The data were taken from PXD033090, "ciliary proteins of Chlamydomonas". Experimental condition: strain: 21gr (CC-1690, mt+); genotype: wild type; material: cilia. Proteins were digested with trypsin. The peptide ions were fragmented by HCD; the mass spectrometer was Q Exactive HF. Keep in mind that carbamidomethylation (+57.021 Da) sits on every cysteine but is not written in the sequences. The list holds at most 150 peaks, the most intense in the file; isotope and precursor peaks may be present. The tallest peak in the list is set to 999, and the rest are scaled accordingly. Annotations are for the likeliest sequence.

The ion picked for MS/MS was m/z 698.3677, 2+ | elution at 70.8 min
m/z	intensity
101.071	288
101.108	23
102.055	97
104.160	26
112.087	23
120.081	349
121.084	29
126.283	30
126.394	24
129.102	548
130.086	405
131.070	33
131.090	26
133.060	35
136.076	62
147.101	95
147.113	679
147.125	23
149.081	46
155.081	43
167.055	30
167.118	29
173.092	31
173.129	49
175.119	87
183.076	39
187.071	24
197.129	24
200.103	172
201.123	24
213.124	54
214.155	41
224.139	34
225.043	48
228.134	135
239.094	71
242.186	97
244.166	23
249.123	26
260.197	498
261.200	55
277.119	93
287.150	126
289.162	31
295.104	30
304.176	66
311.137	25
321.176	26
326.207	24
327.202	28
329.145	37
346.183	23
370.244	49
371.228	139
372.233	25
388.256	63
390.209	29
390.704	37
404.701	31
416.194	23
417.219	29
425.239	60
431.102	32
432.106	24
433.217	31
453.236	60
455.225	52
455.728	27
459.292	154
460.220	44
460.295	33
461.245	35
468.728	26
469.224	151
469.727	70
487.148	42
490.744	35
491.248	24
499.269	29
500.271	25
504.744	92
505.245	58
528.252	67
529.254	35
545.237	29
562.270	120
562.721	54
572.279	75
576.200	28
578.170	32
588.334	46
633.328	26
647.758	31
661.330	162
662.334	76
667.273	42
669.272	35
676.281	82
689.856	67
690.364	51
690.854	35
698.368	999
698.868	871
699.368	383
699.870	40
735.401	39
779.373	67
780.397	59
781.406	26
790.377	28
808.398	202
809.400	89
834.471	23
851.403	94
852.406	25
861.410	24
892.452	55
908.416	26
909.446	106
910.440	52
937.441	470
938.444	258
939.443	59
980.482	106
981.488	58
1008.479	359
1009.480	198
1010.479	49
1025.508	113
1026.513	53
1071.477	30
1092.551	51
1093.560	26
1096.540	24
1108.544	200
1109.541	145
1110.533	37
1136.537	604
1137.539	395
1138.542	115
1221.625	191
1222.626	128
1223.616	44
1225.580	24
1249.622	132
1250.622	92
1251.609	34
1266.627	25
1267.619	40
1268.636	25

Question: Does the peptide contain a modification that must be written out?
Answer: No, none to report.

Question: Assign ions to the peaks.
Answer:
mz,ion
147.113,y1 +K
260.197,y2 +L
388.256,y3 +Q
459.292,y4 +A
588.334,y5 +E
735.401,y6 +F
834.471,y7 +V
1092.551,y9 +EE
304.176,b2 +FR
433.217,b3 +E
661.330,b5 +EV
808.398,b6 +F
404.701,b6^2+
937.441,b7 +E
469.224,b7^2+
1008.479,b8 +A
504.744,b8^2+
1136.537,b9 +Q
1249.622,b10 +L
129.102,y1-H2O
130.086,y1-NH3
242.186,y2-H2O
370.244,y3-H2O
371.228,y3-NH3
287.150,b2-NH3
416.194,b3-NH3
545.237,b4-NH3
460.220,b7-H2O^2+
909.446,a7
980.482,a8
1108.544,a9
1221.625,a10
689.856,precursor-NH3^2+
698.368,precursor^2+
200.103,int AQ
249.123,int FE-CO
277.119,int FE
311.137,int EAQ-H2O
329.145,int EAQ
101.071,imm Q
101.108,imm K
102.055,imm E
112.087,imm R-NH3
120.081,imm F
121.084,imm F M+1
131.090,y1-NH3 M+1
261.200,y2 M+1
372.233,y3-NH3 M+1
460.295,y4 M+1
469.727,b7^2+ M+1
505.245,b8^2+ M+1
662.334,b5 M+1
690.364,precursor-NH3^2+ M+1
698.868,precursor^2+ M+1
699.368,precursor^2+ M+2
699.870,precursor^2+ M+3
809.400,b6 M+1
938.444,b7 M+1
939.443,b7 M+2
981.488,a8 M+1
1009.480,b8 M+1
1010.479,b8 M+2
1093.560,y9 M+1
1109.541,a9 M+1
1137.539,b9 M+1
1138.542,b9 M+2
1222.626,a10 M+1
1250.622,b10 M+1

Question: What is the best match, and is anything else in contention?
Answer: FREEVFEAQLK
Estimated confidence: 0.99
Alternatives: -

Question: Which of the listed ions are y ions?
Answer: y1, y2, y3, y4, y5, y6, y7 and y9.

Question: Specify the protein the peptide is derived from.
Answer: Dynein beta chain, flagellar outer arm (ODA4, Q39565), residues 4538 to 4548; it is shared, with other genes numbering 1.

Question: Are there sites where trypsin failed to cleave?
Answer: Total missed: 1 (after R2).